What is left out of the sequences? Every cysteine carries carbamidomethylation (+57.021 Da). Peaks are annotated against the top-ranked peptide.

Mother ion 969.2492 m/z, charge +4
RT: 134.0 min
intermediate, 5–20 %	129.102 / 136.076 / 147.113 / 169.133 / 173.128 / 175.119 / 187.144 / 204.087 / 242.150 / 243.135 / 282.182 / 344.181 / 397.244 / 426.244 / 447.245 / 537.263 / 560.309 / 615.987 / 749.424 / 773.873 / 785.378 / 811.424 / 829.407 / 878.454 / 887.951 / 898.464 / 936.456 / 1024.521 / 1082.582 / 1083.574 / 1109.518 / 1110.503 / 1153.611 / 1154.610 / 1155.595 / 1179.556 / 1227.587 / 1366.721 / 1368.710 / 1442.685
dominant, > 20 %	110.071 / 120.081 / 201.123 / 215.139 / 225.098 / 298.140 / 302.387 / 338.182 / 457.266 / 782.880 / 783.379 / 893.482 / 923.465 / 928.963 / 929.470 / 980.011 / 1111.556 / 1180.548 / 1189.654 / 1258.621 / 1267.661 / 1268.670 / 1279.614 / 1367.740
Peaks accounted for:
imm. H: 110.071
imm. F: 120.081
y(1)-18: 129.102
imm. Y: 136.076
y(1): 147.113
y(2)-17: 201.123
b(2): 225.098
QL internal: 242.150
PIA internal: 282.182
b(3): 338.182
y(4): 426.244
y(8)^2: 447.245
b(9)^2: 537.263
b(16)^3: 615.987
b(13)-18^2: 773.873
b(13)^2: 782.880
b(13)^2 iso1: 783.379
b(15)^2: 887.951
y(8): 893.482
b(16)^2: 923.465
b(8): 936.456
b(17)^2: 980.011
y(9): 1024.521
y(10): 1111.556
y(11): 1258.621
First choice: SHIPEQLMHIYSQPIAILQTSDLFSMPEQLHAAK (90%)
Modifications: none
Molecular formula: C174H273N45O51S2
Calculated mass: 3872.9594 Da
Precursor mass error: +2.2 ppm
Bonds covered: 14 of 33
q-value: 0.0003
From protein: Protein FAM171B (Fam171b, Q14CH0)
Residues: 524-557
Measured neutral mass: 3872.968 Da
Residues the ladder does not order: S1-H2, P4-M8, I10-Q13, P14-I15, L18-L23, P27-L30, H31-A33

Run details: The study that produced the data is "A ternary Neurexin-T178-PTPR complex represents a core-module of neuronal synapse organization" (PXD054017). The study covers Mus musculus and Rattus norvegicus. The proteins underwent trypsin digestion. Fragmented by HCD.